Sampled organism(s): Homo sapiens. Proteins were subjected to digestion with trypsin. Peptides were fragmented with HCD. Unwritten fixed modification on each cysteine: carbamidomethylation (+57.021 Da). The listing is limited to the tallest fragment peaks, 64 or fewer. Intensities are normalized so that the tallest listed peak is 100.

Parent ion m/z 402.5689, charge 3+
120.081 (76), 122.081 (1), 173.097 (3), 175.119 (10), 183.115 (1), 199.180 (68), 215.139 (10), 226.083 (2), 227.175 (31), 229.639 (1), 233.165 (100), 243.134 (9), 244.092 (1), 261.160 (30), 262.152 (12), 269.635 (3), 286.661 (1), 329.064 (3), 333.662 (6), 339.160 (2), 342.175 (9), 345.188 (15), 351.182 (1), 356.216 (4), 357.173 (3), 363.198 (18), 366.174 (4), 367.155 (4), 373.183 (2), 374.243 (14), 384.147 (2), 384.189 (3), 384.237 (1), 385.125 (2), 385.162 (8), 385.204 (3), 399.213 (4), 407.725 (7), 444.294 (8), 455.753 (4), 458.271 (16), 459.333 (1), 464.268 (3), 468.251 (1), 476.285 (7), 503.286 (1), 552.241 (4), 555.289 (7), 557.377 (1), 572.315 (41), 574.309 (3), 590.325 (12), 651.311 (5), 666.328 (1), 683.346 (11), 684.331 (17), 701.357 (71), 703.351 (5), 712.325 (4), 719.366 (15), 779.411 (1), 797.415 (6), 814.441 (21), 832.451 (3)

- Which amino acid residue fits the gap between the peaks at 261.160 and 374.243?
  Gap of 113.083 observed, consistent with residue mass 113.084 for leucine or isoleucine (L/I).

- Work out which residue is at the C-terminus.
  R, arginine.

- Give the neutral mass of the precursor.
  It is 1204.685 Da, since (m/z − 1.00728) × 3 gives that value.

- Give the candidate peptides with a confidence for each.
  FILLENLTSR
Match confidence: very strong

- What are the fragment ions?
  a(2) 233.165 | F immonium 120.081 | y(6)-H2O 701.357 | internal IL-CO 199.180 | y(5)-H2O 572.315 | internal IL 227.175 | b(2) 261.160 | y(7)-H2O 814.441 | y(3) 363.198 | y(4)-H2O 458.271 | y(3)-H2O 345.188 | y(6) 719.366 | b(3) 374.243 | y(5) 590.325 | y(2) 262.152 | internal LT 215.139 | y(1) 175.119 | internal LE 243.134 | y(7)-H2O²⁺ 407.725 | y(4) 476.285 | internal LLE 356.216 | y(7) 832.451 | y(8)-H2O²⁺ 464.268 | y(3)-H2O²⁺ 173.097 | internal EN-H2O 226.083 | y(6)-H2O²⁺ 351.182 | y(4)-H2O²⁺ 229.639 | y(5)-H2O²⁺ 286.661 | internal EN 244.092

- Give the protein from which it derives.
  Inositol hexakisphosphate kinase 2 (IP6K2, Q9UHH9), residues 203 to 212.

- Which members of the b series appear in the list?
  b2 and b3.

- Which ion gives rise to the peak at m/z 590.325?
  The signal at m/z 590.325 is annotated y(5): the last 5 residues (NLTSR), charge 1+.

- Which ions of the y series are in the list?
  y1, y2, y3, y4, y5, y6 and y7.